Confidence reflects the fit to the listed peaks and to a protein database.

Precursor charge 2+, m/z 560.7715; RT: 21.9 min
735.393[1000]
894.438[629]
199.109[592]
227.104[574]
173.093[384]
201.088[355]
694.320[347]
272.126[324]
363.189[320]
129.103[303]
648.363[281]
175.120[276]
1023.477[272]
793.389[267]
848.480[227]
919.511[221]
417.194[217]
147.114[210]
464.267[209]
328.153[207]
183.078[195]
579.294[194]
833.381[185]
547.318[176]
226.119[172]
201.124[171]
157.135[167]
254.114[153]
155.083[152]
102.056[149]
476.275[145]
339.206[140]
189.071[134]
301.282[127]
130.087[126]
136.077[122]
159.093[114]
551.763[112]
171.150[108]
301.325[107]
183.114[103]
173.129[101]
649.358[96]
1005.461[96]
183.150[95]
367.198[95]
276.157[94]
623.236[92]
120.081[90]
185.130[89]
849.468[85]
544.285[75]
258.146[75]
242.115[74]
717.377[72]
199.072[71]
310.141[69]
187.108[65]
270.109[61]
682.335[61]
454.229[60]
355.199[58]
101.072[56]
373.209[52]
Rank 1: PETVDDAFAR
How sure: almost certain, 99%
Alternative assignments: nothing close
Mods: none
Chemical formula: C48H73N13O18
Calculated monoisotopic mass: 1119.5197 Da
Explained intensity: 33%
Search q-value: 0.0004
Protein: 72 kDa type IV collagenase (MMP2, P08253)
Protein positions: 137-146
Organism: Homo sapiens
Observed mass: 1119.528 Da
Labelled peaks: 102.056 -> imm. E, 120.081 -> imm. F, 175.120 -> y1, 199.109 -> a2, 227.104 -> b2, 310.141 -> b3-H2O, 328.153 -> b3, 464.267 -> y4, 551.763 -> parent-H2O(2+), 579.294 -> y5, 694.320 -> y6, 793.389 -> y7, 894.438 -> y8, 1023.477 -> y9

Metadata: The material is from Homo sapiens. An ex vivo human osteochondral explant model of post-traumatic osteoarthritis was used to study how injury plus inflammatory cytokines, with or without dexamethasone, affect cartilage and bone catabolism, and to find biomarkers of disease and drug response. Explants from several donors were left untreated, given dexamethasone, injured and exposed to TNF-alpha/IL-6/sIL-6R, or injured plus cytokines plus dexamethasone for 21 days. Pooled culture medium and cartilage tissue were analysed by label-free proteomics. Experimental condition: material: explant culture medium; clinical group: normal (Collins grade 0-1); treatment: mechanical injury + TNF-alpha/IL-6/sIL-6R; dose: 60% strain impact; 25 ng/mL TNF-alpha + 50 ng/mL IL-6 + 250 ng/mL sIL-6R; time: pooled medium days 3-21; medium: low-glucose phenol red-free DMEM. enzyme=trypsin. Fragmentation: HCD; instrument: Q Exactive HF-X.